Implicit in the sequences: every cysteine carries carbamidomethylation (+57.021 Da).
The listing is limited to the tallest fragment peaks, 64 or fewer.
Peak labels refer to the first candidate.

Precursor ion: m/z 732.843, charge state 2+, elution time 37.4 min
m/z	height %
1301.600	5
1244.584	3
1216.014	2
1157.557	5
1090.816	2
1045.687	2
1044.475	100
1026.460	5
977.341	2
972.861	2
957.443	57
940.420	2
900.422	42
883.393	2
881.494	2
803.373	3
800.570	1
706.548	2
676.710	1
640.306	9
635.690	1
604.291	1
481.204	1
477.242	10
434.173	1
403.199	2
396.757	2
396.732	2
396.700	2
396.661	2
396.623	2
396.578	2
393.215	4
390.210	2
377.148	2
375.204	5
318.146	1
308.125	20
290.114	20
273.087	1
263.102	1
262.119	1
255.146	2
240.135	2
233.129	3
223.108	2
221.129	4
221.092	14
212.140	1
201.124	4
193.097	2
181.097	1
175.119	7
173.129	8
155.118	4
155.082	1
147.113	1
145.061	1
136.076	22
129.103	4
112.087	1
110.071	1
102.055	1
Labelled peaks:
175.119  y1 +R
390.210  y3 +SQ
477.242  y4 +S
640.306  y5 +Y
803.373  y6 +Y
900.422  y7 +P
957.443  y8 +G
1044.475  y9 +S
1157.557  y10 +I
1244.584  y11 +S
221.092  b2 +YG
308.125  b3 +S
883.393  y7-NH3
940.420  y8-NH3
1026.460  y9-H2O
290.114  b3-H2O
403.199  b4-H2O
193.097  a2
145.061  internal-GS
155.082  internal-GP
173.129  internal-SI-CO
201.124  internal-SI
318.146  internal-GPY
112.087  imm R-NH3
136.076  imm Y
Candidate: YGSISGPYYSSQR, probability 0.99
Mods: none
Chemical formula: C65H93N17O22
Cleavages seen: 10 of 12
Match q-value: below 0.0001

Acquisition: The sample material stems from Schistosoma mansoni. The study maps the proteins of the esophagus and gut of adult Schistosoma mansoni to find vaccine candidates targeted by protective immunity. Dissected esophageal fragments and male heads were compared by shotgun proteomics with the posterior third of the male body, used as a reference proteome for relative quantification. Conditions of this sample: material: esophageal fragment; time: adult, 45 days after mouse infection. Proteins were cut into peptides with trypsin.